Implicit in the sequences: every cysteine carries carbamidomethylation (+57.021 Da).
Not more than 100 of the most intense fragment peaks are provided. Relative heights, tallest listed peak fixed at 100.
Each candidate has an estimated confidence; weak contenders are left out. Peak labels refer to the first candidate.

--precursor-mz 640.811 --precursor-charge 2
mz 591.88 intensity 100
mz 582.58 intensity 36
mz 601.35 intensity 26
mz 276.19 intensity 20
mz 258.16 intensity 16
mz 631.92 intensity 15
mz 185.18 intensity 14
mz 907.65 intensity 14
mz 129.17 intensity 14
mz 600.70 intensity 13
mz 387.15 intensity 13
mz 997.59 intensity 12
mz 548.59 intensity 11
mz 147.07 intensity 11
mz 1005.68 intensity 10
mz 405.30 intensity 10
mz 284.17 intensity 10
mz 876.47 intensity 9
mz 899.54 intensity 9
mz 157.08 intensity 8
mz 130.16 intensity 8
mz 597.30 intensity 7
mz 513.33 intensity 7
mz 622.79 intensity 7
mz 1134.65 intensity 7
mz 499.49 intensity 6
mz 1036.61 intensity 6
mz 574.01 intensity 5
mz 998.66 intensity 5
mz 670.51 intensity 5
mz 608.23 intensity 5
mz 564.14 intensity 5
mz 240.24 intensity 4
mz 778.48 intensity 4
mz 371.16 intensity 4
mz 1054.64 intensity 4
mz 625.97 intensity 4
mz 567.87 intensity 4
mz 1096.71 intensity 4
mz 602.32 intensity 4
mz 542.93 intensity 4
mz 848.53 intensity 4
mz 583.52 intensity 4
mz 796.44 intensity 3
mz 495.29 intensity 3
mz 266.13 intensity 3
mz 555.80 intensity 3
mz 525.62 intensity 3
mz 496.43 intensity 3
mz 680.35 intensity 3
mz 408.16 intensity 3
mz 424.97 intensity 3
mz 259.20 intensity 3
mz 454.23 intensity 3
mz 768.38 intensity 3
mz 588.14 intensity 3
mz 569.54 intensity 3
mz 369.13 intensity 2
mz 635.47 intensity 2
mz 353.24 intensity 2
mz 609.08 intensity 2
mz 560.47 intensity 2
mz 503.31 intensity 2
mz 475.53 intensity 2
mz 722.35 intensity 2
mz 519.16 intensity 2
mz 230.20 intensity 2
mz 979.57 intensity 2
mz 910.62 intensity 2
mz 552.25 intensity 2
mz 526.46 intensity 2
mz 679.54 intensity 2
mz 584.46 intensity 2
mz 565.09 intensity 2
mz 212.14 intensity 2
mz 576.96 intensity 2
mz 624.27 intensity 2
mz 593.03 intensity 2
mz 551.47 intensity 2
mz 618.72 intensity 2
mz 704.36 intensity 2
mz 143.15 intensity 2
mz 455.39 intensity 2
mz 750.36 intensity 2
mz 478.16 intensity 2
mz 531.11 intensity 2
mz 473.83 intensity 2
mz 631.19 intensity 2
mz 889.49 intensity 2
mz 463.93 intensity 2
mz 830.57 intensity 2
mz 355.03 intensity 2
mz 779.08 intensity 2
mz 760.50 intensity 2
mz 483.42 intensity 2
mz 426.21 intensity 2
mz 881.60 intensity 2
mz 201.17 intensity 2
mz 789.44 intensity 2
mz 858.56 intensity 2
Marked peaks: y1+ +K (147.07), b2+ +KE (258.16), b3+ +E (387.15), y1-H2O+ (129.17), y8-H2O+ (876.47), y10-H3PO4+ (1054.64), b2-H2O+ (240.24), b10-H3PO4+ (1036.61), a2+ (230.20), a5+ (601.35), precursor-H3PO4++ (591.88), precursor-H2O++ (631.92)
Candidate: KEELES(+79.97)VAPAK (confidence 50%) or QTLEM(+15.99)RTEEK (confidence 5%)
Observed mass: 1279.607 Da

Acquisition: The sample material stems from Homo sapiens. Conditions of this sample: material: formalin-fixed paraffin-embedded brain tissue; clinical group: glioblastoma multiforme. These spectra were measured on Orbitrap Fusion Lumos. Fragment masses are of low resolution, good to about 0.5 m/z.